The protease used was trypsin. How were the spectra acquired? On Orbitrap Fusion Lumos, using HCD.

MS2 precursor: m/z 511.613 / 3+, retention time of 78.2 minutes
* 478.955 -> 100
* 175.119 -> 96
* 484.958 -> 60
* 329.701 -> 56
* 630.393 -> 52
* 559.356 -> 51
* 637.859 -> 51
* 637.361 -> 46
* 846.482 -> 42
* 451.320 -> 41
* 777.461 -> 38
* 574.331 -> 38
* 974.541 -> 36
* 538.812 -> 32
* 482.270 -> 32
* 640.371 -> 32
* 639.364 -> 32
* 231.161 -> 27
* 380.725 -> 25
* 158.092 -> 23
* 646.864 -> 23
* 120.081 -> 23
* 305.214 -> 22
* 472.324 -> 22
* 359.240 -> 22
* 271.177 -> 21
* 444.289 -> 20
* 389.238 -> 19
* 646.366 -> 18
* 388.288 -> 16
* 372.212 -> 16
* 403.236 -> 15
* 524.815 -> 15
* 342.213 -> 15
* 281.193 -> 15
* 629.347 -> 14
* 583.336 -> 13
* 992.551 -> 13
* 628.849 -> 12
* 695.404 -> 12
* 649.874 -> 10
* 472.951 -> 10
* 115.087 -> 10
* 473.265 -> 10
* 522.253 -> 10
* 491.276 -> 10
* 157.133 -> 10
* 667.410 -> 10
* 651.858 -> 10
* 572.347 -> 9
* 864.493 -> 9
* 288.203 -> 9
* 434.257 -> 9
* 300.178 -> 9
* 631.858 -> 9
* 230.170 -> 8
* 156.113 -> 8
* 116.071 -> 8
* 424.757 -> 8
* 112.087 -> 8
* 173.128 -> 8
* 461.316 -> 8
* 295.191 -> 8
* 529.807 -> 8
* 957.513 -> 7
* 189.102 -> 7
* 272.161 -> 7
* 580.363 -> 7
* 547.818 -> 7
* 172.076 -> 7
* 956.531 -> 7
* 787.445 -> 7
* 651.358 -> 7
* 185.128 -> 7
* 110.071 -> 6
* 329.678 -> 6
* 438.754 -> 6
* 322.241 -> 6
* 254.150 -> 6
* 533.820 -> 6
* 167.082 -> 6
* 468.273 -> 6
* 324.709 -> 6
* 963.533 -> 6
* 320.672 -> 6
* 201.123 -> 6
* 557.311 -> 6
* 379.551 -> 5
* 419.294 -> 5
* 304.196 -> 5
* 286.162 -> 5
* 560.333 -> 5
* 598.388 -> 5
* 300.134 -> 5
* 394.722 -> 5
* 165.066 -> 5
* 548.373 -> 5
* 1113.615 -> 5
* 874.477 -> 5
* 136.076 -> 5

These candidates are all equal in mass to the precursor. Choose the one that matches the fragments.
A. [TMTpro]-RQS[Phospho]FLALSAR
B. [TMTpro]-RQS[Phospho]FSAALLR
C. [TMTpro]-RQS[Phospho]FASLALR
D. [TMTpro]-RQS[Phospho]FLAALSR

C

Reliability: 99%
Annotated peaks: {"precursor-H3PO4^3": 478.955, "y1": 175.119, "b3-H3PO4^2": 329.701, "y6": 630.393, "y5": 559.356, "y8-H3PO4": 846.482, "y7": 777.461, "b8-H3PO4^2": 574.331, "y9-H3PO4": 974.541, "b7-H3PO4^2": 538.812, "b6-H3PO4^2": 482.270, "b1^2": 231.161, "y7-NH3^2": 380.725, "y1-NH3": 158.092, "imm(F)": 120.081, "cleaved tag": 305.214, "y4": 472.324, "y3": 359.240, "y2-NH3": 271.177, "y7^2": 389.238, "b4-H3PO4^2": 403.236, "y3-NH3": 342.213, "b6-H2O^2": 522.253, "internal LA-CO": 157.133, "b2-NH3": 572.347, "y2": 288.203, "imm(R-NH3)": 112.087, "internal SL-CO": 173.128, "b1": 461.316, "b2^2": 295.191, "internal ASL": 272.161, "internal LA": 185.128, "b5-H3PO4^2": 438.754, "internal ASL-H2O": 254.150, "b6-H3PO4": 963.533, "internal SL": 201.123}